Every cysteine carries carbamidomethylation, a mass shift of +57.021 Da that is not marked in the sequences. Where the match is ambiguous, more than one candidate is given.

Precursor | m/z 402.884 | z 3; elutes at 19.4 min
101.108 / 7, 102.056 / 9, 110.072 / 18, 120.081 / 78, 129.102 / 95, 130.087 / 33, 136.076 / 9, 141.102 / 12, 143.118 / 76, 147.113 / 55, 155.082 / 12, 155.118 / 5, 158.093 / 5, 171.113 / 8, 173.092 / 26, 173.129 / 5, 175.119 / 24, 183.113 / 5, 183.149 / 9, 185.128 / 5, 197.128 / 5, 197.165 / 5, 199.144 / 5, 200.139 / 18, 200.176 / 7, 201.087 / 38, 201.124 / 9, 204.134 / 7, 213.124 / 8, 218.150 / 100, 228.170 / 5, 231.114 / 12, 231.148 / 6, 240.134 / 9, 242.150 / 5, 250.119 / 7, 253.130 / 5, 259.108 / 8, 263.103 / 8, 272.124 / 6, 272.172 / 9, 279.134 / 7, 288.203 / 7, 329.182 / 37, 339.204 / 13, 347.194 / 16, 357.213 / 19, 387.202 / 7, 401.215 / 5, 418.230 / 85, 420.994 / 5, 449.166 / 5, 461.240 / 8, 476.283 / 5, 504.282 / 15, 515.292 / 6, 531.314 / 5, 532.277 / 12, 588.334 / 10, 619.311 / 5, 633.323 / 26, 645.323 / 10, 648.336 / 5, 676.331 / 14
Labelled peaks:
- 101.11: a1
- 102.06: E immonium
- 120.08: F immonium
- 129.10: y1-H2O
- 130.09: y1-NH3
- 143.12: internal GL-CO
- 147.11: y1
- 171.11: internal GL
- 173.09: internal AE-CO
- 185.13: internal LA
- 200.14: y2-H2O
- 200.18: a2
- 201.09: internal AE
- 201.12: y2-NH3
- 218.15: y2
- 228.17: b2
- 242.15: internal GLA
- 263.10: internal FD
- 272.12: internal AEA
- 329.18: y3-H2O
- 339.20: b3-H2O
- 347.19: y3
- 357.21: b3
- 418.23: y4
- 449.17: internal EFDG
- 504.28: b4
- 531.31: y5
- 588.33: y6
- 619.31: b5
- 648.34: a6
- 676.33: b6
Putative IDs:
#1 KVEFDGLAEAK: secure
Chemical formula: C54H87N13O18
Theoretical neutral mass: 1205.6292 Da
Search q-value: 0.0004
Order not fixed by the main ion series: K1-V2

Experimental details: The sample was taken from Methylomonas sp. The study asks why a single-point mutation (L219M) in alanyl-tRNA synthetase raises lactate tolerance in the methanotroph Methylomonas sp. DH-1. Whole-cell proteomes of strains carrying wild-type AlaRS or AlaRS L219M were compared under normal growth and lactate stress. Conditions of this sample: strain: DH-1; material: cells; medium: nitrate mineral salts medium with 20% methane. Digest: trypsin. Tandem mass spectra were obtained on Q Exactive Plus by means of HCD fragmentation.